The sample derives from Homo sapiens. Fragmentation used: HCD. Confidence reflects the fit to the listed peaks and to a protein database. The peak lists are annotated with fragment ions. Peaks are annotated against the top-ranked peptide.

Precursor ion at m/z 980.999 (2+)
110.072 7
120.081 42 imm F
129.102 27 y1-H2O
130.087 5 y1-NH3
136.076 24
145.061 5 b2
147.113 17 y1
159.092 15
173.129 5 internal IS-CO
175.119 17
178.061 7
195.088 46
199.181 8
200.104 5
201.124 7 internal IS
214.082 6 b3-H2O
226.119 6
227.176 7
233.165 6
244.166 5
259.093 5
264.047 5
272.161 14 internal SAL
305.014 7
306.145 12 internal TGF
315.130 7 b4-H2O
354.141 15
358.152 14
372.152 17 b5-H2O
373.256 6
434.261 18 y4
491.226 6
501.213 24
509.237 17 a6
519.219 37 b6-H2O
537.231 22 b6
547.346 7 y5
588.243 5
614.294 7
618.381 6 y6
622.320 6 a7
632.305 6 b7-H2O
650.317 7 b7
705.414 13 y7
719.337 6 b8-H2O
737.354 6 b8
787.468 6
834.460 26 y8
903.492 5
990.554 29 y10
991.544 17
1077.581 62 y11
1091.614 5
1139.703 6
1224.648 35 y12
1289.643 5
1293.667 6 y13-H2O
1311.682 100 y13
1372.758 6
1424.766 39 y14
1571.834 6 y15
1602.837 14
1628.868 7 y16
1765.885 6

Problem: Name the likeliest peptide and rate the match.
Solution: SGSTGFISFSGVESALSSLK
Est. probability: 99%
Also possible: nothing close

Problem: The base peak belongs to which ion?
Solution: The annotation at m/z 1311.682 is y13, which stands for the last 13 residues (SFSGVESALSSLK), charge 1+.

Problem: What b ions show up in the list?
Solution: b2, b6, b7 and b8.

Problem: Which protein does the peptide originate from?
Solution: E3 SUMO-protein ligase NSE2 (NSMCE2, Q96MF7), residues 9 to 28.